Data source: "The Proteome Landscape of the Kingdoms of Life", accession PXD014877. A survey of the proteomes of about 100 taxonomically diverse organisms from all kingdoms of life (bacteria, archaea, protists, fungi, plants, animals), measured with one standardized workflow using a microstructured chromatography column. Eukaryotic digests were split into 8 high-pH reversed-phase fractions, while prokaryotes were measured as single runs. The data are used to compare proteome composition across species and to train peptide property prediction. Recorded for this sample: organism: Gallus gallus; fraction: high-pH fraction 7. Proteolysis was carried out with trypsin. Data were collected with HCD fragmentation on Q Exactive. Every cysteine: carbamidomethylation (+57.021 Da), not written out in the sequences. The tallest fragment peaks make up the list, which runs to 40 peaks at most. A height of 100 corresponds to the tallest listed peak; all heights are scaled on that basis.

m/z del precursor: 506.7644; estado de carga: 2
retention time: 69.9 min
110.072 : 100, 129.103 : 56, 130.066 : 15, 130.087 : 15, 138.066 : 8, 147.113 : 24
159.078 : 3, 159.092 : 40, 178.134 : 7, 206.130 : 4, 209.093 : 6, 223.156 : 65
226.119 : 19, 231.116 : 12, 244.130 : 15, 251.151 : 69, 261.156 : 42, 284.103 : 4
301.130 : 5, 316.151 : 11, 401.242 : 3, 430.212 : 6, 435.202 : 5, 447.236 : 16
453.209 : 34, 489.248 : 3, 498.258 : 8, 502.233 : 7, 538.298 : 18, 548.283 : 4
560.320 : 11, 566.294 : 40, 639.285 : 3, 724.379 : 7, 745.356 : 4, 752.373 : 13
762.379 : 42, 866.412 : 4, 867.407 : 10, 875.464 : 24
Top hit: HLSDIWNK (confidence 99%)
Elemental formula: C46H69N13O13
Precursor mass error: +0.5 ppm
Cleavages seen: 6 of 7
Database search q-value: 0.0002
Order not fixed by the main ion series: S3-D4
Assigned peaks:
ion	m/z
imm H	110.072
y1-H2O+	129.103
y1-NH3+	130.087
y1+	147.113
imm W	159.092
a2+	223.156
y2-NH3+	244.130
b2+	251.151
y2+	261.156
int(WN)	301.130
int(LSD)	316.151
y3-NH3+	430.212
b4-H2O+	435.202
y3+	447.236
b4+	453.209
int(SDIW)	502.233
a5+	538.298
b5-H2O+	548.283
y4+	560.320
b5+	566.294
a6+	724.379
y6-NH3+	745.356
b6+	752.373
y6+	762.379
b7+	866.412
y7+	875.464